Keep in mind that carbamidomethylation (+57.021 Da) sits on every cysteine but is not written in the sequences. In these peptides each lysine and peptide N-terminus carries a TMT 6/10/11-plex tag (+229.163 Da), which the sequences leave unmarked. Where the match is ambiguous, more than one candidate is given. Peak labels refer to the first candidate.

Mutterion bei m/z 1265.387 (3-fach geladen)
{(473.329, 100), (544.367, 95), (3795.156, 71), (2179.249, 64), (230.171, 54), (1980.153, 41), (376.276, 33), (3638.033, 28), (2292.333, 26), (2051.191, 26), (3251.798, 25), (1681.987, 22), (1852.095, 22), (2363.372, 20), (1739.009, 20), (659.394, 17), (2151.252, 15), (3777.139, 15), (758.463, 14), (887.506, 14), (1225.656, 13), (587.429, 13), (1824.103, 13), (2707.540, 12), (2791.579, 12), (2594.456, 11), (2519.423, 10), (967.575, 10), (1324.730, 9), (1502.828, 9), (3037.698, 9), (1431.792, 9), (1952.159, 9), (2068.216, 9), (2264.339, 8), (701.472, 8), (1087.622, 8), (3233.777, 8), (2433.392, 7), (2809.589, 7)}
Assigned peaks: whole tag at 230.171, y1 at 376.276, y2 at 473.329, y3 at 544.367, b1 at 587.429, y4 at 659.394, b2 at 701.472, y5 at 758.463, y6 at 887.506, b4 at 967.575, y8 at 1087.622, b6 at 1225.656, b7 at 1324.730, y12 at 1431.792, y13 at 1502.828, b8 at 1681.987, b9 at 1739.009, a10 at 1824.103, b10 at 1852.095, a11 at 1952.159, b11 at 1980.153, b12 at 2051.191, a13 at 2151.252, b13 at 2179.249, a14 at 2264.339, b14 at 2292.333, b15 at 2363.372, b16-NH3 at 2433.392, b17-H2O at 2519.423, b18 at 2594.456, b19 at 2707.540, b20-NH3 at 2791.579, y23-H2O at 2809.589, b24-NH3 at 3233.777
Interpretation: KNHEEEVKGLQAQIASSGLTVEVDAPK
Assignment confidence: almost certain
Modifications: only the fixed ones; Calculated monoisotopic mass: 3793.1397 Da; Share of listed intensity explained: 83%; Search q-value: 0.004; Stretches of unproven order: H3-E4, S16-G18, T20-V21

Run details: In terms of species, the sample is from Homo sapiens. Sample conditions: strain: iPSC line with NKX2-1 GFP and SFTPC tdTomato reporters; material: iPSC-derived alveolar epithelial type 2 cells; genotype: doxycycline-inducible KRAS G12D in AAVS1; extract: whole proteome; tmt mix: doxycycline vs vehicle. The digestion used trypsin. The instrument used was Q Exactive HF-X. The software merged each recognised isotope cluster into one peak at charge 1.